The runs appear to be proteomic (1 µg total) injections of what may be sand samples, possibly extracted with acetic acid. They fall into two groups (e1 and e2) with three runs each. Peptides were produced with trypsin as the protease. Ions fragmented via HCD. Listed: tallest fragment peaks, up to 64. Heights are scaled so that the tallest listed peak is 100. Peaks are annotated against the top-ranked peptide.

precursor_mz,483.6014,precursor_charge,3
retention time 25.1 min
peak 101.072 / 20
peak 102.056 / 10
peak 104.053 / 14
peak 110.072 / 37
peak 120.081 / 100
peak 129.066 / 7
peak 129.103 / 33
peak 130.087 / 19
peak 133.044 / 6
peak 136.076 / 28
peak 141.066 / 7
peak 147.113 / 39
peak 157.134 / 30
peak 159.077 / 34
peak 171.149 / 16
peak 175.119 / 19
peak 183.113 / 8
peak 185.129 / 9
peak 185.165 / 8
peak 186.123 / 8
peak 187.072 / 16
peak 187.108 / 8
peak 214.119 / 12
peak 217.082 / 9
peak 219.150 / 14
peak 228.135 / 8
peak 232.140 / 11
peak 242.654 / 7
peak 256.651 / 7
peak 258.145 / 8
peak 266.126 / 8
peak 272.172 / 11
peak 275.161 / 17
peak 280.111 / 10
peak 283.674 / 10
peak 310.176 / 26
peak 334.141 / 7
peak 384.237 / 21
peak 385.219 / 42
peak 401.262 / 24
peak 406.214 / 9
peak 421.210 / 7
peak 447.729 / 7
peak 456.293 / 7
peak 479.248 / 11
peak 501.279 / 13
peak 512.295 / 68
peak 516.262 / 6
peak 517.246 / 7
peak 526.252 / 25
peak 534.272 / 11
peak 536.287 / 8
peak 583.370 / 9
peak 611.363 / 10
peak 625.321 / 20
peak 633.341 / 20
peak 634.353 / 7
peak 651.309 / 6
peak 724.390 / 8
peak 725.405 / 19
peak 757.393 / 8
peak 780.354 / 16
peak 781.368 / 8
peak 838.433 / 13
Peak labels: y1 +K = 147.113; y2 +Y = 310.176; y4 +SE = 526.252; y5 +V = 625.321; y6 +V = 724.390; y7 +N = 838.433; b3 +RLN = 384.237; b4 +Q = 512.295; b4++ = 256.651; b5 +V = 611.363; b6 +N = 725.405; y1-H2O = 129.103; y1-NH3 = 130.087; y3-H2O = 421.210; a5 = 583.370; immonium Q = 101.072; immonium E = 102.056; immonium Y = 136.076
Peptide call: RLNQVNVVSEYK
Estimated confidence: very high, 99%
Other contenders: none
PTMs: none; Molecular formula: C63H105N19O20; Monoisotopic mass: 1447.7783 Da; Share of listed intensity explained: 36%; Bonds covered: 8 of 11; Observed mass: 1447.782 Da; Specificity: one end was not made by the enzyme; Order not fixed by the main ion series: R1-N3, S9-E10